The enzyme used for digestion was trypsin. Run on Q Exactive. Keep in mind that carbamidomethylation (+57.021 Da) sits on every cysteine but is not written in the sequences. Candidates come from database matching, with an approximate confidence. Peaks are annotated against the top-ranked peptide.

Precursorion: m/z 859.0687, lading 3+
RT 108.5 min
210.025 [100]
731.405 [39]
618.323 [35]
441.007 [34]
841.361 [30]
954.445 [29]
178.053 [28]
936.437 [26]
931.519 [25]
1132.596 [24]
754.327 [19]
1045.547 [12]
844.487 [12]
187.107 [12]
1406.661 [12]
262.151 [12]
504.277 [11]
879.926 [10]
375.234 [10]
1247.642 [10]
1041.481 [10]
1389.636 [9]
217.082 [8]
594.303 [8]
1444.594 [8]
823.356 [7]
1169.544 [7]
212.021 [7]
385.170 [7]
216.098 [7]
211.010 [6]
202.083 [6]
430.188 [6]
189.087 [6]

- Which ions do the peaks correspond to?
  y2	262.15
y3	375.23
y4	504.28
y5	618.32
y6	731.41
y7	844.49
y8	931.52
y10	1132.60
y12	1406.66
b5	594.30
b6	754.33
b7	841.36
b8	954.45
b9	1041.48
b10	1169.54
y12-NH3	1389.64
b7-H2O	823.36
b8-H2O	936.44
internal NS	202.08
internal TN	216.10

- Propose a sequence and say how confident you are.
  HTNQLCSISQCNSNSLLNEISR
Estimated confidence: 0.99

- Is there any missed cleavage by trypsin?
  None present.

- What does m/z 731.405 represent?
  Identity of m/z 731.405: y6 - the last 6 residues (LNEISR), charge 1+.